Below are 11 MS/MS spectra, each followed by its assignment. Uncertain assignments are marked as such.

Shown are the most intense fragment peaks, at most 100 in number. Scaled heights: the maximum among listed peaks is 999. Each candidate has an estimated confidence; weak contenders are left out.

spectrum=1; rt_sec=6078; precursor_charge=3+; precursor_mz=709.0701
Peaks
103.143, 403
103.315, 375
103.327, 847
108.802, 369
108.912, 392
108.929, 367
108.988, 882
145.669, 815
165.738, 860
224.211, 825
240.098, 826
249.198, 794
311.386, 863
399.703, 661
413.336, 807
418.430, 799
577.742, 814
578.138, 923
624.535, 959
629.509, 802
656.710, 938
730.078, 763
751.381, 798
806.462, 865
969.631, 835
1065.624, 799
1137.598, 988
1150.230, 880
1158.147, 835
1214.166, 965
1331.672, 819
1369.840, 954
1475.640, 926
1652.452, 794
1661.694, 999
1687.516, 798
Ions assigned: nothing assigned
Likeliest peptide: not identified

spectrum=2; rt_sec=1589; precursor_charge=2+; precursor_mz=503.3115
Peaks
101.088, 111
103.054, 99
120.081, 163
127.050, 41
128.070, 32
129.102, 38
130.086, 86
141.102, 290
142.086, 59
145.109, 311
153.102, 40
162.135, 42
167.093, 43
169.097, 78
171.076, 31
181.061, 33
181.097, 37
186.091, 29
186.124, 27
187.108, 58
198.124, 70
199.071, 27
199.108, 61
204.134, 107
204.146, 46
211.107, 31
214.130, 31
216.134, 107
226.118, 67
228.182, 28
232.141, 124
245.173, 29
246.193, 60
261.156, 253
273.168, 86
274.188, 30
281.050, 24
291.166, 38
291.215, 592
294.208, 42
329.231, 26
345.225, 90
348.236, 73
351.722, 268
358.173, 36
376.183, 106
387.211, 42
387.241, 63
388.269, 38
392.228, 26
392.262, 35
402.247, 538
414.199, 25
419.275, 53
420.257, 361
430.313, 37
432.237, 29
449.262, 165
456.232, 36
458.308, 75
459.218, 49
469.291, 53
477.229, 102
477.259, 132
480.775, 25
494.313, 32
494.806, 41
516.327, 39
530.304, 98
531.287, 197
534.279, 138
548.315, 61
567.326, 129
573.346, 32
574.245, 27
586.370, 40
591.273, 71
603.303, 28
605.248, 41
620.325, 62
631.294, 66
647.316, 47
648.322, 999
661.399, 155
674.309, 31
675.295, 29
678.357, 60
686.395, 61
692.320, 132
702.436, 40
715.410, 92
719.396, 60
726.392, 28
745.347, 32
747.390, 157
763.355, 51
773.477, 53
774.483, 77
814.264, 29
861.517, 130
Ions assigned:
- intact tag, 145.109
- a1, 204.146
- b1, 232.141
- y1-17, 274.188
- y1, 291.215
- b2, 345.225
- a3, 430.313
- b3, 458.308
- y4-18, 530.304
- y4-17, 531.287
- y4, 548.315
- y5, 661.399
- b6, 715.410
- y6, 774.483
Likeliest peptide: (+144.10)-SLIDAAK(+144.10), 35%; (+144.10)-SIIDAAK(+144.10), 35%

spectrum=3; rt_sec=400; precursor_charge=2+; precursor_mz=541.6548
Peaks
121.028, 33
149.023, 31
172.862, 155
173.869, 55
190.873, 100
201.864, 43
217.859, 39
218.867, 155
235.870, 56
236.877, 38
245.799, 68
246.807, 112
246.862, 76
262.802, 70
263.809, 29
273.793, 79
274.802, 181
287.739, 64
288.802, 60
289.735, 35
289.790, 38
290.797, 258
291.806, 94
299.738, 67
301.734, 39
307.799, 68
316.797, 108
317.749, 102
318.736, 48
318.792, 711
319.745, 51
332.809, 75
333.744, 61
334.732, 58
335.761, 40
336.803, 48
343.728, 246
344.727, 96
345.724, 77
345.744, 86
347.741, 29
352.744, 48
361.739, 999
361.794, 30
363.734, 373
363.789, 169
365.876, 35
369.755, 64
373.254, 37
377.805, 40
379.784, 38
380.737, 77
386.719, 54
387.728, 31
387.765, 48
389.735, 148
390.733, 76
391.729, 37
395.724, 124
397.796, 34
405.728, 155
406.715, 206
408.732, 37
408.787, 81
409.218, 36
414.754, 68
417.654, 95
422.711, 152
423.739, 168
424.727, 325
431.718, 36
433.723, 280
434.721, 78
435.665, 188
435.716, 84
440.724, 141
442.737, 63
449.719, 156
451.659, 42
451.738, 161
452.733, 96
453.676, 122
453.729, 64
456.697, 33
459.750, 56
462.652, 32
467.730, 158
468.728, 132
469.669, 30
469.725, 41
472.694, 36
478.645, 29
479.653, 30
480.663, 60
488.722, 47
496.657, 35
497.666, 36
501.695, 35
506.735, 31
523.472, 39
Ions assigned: nothing assigned
Likeliest peptide: no peptide assigned

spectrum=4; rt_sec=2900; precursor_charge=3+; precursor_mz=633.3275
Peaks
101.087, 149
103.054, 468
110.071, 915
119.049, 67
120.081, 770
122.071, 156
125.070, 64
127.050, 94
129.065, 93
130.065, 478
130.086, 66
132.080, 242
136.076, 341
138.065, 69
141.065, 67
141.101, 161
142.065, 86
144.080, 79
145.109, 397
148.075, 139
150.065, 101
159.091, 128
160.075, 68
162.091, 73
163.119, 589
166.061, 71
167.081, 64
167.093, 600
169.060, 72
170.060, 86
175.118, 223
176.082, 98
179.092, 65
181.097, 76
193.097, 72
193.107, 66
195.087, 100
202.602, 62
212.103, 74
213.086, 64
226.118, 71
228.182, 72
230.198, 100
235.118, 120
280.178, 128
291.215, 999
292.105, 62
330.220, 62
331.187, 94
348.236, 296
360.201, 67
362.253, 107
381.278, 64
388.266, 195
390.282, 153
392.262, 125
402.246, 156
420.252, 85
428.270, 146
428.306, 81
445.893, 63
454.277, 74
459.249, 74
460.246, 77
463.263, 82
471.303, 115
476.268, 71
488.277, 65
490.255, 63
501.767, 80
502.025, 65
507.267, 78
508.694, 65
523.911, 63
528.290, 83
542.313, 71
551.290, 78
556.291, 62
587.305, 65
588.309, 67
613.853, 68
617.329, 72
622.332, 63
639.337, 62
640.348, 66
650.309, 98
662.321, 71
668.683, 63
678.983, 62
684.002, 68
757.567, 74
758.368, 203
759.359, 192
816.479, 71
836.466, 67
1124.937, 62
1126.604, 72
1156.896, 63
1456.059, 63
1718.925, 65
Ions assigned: nothing assigned
Likeliest peptide: no reliable match

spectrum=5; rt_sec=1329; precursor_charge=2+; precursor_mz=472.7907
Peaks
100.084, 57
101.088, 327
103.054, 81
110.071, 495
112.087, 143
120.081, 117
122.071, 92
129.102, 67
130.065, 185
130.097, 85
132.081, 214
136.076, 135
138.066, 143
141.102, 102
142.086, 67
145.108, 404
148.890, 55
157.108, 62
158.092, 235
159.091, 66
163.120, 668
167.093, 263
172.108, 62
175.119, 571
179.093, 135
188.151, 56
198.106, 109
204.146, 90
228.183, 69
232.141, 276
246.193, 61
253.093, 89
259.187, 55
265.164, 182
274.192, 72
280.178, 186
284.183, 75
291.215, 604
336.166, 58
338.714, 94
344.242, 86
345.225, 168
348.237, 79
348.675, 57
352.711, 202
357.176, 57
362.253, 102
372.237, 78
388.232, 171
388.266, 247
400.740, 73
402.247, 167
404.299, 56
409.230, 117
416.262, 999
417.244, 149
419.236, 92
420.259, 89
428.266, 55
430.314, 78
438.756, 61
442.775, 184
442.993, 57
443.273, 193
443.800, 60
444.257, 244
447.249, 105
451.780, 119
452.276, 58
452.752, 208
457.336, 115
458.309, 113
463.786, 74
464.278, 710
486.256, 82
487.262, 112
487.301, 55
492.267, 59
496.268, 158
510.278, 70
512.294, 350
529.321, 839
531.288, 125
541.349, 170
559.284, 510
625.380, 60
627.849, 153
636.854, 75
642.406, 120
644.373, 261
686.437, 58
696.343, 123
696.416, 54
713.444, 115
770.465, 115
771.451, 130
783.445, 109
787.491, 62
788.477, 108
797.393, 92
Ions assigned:
- imm R-17, 112.087
- intact tag, 145.108
- y1-18, 157.108
- y1-17, 158.092
- y1, 175.119
- y2, 232.141
- int(DLAG), 357.176
- y4, 416.262
- p-18^2, 463.786
- p-17^2, 464.278
- b3-17, 512.294
- b3, 529.321
- y5, 531.288
- b4-17, 625.380
- b4, 642.406
- y6, 644.373
- b5-17, 696.416
- b5, 713.444
- b6, 770.465
Likeliest peptide: (+144.10)-RLDLAGR, 85%
Mods: an iTRAQ 4-plex tag on the N-terminus | Calculated mass: 943.5685 Da | Matched intensity: 34%

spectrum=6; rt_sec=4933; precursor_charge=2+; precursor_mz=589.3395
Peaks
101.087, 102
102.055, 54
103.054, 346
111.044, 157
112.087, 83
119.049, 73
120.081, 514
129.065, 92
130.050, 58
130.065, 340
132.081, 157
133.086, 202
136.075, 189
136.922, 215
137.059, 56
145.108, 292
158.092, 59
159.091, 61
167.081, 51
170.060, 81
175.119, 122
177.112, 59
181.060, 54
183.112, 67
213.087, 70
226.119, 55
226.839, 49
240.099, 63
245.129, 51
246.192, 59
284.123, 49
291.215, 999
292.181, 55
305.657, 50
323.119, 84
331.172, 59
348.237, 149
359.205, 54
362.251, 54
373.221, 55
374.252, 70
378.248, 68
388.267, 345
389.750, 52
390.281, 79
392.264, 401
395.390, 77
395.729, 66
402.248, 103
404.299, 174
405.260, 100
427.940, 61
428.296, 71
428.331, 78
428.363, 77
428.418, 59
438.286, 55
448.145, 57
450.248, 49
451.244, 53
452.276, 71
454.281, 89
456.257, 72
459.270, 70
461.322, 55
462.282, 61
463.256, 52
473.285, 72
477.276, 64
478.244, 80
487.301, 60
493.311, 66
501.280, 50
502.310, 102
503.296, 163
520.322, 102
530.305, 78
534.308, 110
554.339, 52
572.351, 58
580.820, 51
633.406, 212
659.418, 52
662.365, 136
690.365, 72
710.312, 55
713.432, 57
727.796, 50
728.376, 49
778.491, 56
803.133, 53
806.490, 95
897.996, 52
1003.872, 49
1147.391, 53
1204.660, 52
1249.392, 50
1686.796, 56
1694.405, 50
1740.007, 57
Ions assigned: nothing assigned
Likeliest peptide: no confident match

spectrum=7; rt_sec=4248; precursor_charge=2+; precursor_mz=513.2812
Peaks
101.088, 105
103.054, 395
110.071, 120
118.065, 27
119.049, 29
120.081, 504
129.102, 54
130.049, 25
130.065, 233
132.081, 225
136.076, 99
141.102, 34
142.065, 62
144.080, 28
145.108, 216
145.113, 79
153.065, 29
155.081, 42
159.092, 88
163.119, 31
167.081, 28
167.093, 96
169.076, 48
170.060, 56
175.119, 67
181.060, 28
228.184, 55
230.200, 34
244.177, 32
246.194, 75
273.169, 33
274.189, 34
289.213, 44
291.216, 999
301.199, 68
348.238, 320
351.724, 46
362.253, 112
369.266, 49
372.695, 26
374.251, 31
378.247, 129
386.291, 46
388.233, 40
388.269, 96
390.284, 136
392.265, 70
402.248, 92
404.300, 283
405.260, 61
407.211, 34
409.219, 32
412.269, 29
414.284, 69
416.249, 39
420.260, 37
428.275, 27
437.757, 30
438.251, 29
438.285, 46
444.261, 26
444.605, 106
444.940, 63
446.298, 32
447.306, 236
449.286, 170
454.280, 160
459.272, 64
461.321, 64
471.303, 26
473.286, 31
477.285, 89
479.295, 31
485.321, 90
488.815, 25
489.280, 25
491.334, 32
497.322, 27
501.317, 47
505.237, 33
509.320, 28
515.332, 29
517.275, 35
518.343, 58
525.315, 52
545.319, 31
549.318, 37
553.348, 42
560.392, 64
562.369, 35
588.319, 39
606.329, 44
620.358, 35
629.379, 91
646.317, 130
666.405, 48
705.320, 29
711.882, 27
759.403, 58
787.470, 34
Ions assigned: nothing assigned
Likeliest peptide: no peptide assigned

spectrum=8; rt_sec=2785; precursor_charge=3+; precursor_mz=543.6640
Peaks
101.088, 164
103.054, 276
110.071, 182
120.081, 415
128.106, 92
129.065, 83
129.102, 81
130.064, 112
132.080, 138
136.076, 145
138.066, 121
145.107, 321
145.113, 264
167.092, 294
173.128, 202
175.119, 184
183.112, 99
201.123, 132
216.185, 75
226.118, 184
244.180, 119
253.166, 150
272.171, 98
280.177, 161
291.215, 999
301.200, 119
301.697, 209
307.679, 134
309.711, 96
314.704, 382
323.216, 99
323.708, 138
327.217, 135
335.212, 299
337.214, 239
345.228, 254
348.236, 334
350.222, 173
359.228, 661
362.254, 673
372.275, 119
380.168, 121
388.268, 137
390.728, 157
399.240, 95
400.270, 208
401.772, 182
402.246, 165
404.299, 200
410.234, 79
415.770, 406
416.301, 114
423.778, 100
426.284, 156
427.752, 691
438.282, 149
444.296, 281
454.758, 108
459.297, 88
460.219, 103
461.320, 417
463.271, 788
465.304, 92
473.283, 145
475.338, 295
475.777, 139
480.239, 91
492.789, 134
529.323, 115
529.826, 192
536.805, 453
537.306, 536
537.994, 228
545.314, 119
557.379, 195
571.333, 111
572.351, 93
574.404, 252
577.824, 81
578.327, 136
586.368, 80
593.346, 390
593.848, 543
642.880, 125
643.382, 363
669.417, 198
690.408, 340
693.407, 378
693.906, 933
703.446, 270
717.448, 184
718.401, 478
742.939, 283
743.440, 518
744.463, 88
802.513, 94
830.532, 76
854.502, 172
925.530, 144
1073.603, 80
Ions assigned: nothing assigned
Likeliest peptide: not identified

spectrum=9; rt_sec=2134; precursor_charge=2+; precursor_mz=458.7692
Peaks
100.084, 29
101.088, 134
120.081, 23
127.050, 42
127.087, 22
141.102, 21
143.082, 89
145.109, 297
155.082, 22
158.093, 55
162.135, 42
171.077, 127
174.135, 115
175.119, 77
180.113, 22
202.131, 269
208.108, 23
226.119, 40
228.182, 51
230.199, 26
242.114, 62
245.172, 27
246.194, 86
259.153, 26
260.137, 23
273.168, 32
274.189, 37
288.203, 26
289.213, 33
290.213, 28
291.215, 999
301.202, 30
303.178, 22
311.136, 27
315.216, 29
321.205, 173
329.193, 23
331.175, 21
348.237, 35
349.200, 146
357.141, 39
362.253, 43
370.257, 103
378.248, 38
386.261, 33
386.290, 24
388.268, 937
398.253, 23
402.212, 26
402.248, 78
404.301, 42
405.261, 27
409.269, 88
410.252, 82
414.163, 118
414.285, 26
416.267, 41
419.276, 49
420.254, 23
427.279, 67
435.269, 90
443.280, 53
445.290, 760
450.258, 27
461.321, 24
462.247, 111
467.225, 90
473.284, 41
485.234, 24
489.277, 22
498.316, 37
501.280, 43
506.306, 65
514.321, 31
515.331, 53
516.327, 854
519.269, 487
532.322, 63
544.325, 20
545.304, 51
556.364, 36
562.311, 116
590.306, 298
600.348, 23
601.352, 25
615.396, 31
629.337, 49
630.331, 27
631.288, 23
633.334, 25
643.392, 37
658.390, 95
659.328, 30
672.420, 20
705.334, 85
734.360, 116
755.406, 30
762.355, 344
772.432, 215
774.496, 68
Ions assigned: nothing assigned
Likeliest peptide: not identified

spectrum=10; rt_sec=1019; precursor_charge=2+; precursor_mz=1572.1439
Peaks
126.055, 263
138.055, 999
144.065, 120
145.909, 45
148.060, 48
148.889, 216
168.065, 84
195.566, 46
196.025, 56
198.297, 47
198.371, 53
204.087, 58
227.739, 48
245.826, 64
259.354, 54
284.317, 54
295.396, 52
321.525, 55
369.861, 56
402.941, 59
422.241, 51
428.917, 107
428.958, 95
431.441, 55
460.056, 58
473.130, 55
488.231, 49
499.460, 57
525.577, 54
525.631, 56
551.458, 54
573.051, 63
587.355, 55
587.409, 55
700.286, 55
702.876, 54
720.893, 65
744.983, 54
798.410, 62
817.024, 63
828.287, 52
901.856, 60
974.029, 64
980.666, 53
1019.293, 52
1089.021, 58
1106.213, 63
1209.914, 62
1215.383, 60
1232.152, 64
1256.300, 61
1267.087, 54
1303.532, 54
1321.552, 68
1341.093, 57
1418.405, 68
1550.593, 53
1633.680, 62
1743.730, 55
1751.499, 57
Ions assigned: nothing assigned
Likeliest peptide: no reliable match

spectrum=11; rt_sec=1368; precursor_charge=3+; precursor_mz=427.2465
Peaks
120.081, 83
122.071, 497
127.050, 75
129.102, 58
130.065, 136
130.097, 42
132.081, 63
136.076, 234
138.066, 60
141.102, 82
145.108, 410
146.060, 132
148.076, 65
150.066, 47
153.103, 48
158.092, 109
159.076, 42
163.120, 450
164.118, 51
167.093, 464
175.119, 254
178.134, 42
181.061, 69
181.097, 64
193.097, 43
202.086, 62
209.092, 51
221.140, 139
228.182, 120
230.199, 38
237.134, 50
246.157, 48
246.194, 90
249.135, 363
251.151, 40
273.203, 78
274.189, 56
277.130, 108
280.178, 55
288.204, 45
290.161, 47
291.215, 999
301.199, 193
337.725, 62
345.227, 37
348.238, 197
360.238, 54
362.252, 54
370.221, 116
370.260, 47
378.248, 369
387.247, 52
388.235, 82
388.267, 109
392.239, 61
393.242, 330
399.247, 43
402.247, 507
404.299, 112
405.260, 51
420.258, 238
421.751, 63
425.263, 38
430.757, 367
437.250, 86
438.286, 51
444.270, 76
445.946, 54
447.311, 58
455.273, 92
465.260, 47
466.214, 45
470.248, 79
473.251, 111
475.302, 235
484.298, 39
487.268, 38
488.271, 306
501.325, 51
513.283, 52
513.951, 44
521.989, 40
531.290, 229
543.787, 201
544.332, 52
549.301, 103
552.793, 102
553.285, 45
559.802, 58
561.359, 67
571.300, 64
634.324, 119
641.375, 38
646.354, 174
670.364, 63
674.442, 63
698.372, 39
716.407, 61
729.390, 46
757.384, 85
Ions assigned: nothing assigned
Likeliest peptide: unknown

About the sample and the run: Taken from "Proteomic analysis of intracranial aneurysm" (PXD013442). The sample material stems from Homo sapiens. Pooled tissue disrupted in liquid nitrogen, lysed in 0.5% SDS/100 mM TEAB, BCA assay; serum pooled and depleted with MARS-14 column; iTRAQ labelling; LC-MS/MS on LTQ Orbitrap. Sample details: material: brain vessel tissue; groups in itraq mix: control and three intracranial aneurysm subgroups (pooled). Proteolysis was carried out with trypsin. Tandem mass spectra were obtained on LTQ Orbitrap by means of HCD fragmentation.